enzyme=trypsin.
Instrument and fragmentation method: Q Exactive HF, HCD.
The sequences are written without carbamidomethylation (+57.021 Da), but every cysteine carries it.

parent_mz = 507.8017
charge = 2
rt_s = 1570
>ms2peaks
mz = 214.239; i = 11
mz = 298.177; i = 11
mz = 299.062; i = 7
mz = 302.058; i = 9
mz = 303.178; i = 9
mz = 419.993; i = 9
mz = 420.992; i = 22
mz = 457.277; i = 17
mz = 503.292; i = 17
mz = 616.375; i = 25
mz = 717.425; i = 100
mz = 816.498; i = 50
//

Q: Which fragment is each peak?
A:
| m/z | ion |
|---|---|
| 303.178 | y2 +QR |
| 503.292 | y3 +K(lac) |
| 616.375 | y4 +L |
| 717.425 | y5 +T |
| 816.498 | y6 +V |
| 457.277 | y7++ +P |
| 298.177 | b3 +TPV |

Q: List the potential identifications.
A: TPVTLK(lac)QR
Reliability: 90%

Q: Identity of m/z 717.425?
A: Identity of m/z 717.425: y5 - the last 5 residues (TLKQR), charge 1+.

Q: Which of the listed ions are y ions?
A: y2, y3, y4, y5, y6 and y7.

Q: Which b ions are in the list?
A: b3.